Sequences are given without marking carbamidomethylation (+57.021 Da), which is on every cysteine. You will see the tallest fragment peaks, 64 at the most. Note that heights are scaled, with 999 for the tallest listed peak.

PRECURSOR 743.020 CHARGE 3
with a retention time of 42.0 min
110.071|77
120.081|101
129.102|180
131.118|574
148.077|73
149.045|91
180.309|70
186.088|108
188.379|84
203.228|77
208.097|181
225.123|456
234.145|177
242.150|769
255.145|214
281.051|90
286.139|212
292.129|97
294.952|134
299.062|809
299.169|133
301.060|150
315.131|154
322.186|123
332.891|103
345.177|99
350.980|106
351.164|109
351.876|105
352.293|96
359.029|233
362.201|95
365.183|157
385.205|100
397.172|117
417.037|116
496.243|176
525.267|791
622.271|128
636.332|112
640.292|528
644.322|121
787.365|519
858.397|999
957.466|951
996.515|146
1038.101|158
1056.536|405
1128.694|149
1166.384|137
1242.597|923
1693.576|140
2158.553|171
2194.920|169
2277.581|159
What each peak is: 234.145 -> y2; 362.201 -> y3; 525.267 -> y4; 640.292 -> y5; 787.365 -> y6; 858.397 -> y7; 957.466 -> y8; 1056.536 -> y9; 1242.597 -> y11; 129.102 -> y1-H2O; 345.177 -> y3-NH3; 186.088 -> int(QG); 242.150 -> int(LQ); 286.139 -> int(GEV); 292.129 -> int(YQ); 299.169 -> int(LQG); 315.131 -> int(QGE); 385.205 -> int(GEVV); 120.081 -> Imm-F
Peptide call: [Acetyl]-CQEQRLQGEVVAFDYQSK, probability 99%
Theoretical neutral mass: 2226.0375 Da; Explained intensity: 55%; Bond coverage: 9 of 17; Taxon: Homo sapiens; Precursor neutral mass: 2226.038 Da; Stretches of unproven order: C1-Q7, G8-E9, S17-K18

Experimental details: Biological source: Homo sapiens. Fragmentation = HCD.